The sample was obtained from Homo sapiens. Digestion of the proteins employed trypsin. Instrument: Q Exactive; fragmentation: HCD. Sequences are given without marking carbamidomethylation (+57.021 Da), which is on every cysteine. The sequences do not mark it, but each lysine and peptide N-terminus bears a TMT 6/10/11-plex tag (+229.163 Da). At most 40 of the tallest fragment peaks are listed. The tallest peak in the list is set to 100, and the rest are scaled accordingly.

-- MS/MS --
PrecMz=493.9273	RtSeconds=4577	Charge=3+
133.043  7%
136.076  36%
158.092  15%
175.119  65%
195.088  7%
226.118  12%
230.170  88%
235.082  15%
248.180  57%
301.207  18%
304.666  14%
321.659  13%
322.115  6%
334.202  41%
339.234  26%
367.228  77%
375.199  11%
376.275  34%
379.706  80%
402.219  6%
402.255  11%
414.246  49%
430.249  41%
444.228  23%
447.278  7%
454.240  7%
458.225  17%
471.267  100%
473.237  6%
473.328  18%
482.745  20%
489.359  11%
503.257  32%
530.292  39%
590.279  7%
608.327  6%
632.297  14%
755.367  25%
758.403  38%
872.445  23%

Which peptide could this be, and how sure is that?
{"HYLDNHGPAAR": "99%"}

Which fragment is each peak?
y_1 at 175.119 | y_4 at 414.246 | y_5 at 471.267 | y_6 at 608.327 | y_6²⁺ at 304.666 | b_1 at 367.228 | b_2 at 530.292 | b_4 at 758.403 | b_4²⁺ at 379.706 | b_5 at 872.445 | y_1-NH3 at 158.092 | y_5-NH3 at 454.240 | a_1 at 339.234 | internal HG at 195.088 | internal GPA at 226.118 | imm(Y) at 136.076 | intact tag at 230.170

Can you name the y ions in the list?
y1, y4, y5 and y6.

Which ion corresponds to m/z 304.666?
What appears at m/z 304.666 is y_6²⁺, namely the last 6 residues (HGPAAR), charge 2+.

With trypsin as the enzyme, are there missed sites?
Missed cleavages: none.